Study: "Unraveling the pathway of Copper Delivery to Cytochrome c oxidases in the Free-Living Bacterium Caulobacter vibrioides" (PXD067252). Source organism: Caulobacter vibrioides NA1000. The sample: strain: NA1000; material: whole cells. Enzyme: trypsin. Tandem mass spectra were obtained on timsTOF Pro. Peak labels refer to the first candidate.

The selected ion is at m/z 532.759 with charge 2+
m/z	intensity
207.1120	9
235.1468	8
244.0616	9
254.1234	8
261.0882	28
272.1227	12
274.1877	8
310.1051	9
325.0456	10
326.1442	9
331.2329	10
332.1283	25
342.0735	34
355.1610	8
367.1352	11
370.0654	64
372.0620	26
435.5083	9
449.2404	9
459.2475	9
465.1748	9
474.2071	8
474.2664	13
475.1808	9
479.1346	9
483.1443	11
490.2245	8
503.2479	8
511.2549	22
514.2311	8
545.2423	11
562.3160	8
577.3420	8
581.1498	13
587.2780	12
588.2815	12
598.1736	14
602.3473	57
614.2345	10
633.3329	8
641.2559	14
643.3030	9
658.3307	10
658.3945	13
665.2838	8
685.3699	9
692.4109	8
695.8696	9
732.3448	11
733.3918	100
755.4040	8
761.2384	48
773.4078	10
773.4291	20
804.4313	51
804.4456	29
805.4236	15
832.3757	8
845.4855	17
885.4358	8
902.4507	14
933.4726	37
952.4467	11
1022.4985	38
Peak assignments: {"y3 +ALK": 331.2329, "y6 +AEA": 602.3473, "y7 +M": 733.3918, "y8 +A": 804.4313, "y9 +E": 933.4726, "b2 +ME": 261.0882, "b3 +A": 332.1283, "int. AEA": 272.1227}
Best hit: MEAMAEAALK (confidence 99%)
PTMs: none; Elemental formula: C44H77N11O15S2; Calculated monoisotopic mass: 1063.5042 Da; Matched intensity: 30%; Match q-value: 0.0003; Protein's organism: Caulobacter vibrioides; Residues the ladder does not order: A5-A7, A8-K10